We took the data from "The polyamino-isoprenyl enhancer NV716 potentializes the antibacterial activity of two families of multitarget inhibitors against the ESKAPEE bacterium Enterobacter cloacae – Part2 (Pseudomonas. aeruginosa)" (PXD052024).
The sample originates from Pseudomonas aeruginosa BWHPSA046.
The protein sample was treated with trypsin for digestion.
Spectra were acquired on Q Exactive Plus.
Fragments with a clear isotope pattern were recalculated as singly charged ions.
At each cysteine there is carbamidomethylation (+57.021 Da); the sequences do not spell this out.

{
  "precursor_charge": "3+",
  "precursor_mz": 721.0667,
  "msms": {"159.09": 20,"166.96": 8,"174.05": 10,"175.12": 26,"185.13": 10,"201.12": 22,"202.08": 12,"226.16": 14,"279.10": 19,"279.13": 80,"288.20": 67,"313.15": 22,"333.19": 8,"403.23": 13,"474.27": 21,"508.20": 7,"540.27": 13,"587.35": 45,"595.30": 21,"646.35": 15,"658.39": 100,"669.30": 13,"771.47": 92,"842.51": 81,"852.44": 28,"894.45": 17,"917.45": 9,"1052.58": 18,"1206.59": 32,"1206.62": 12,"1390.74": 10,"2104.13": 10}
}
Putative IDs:
1) PKPLDVDEPTNLAIAIADLR - 99%
Molecular formula: C96H161N25O31
Matched intensity: 68%
Backbone bonds with an ion: 11 of 19
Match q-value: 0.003
Protein's organism: Pseudomonas aeruginosa
Residues whose order the peaks leave open: P1-K2, P3-E8, P9-N11
Ion assignments: 175.12 y1; 185.13 int(LA); 226.16 b2; 288.20 y2; 313.15 int(PTN); 403.23 y3; 474.27 y4; 540.27 int(PLDVD); 587.35 y5; 595.30 b11-NH3(2+); 658.39 y6; 669.30 int(PLDVDE); 771.47 y7; 842.51 y8; 894.45 b8; 1206.59 b11; 1390.74 b13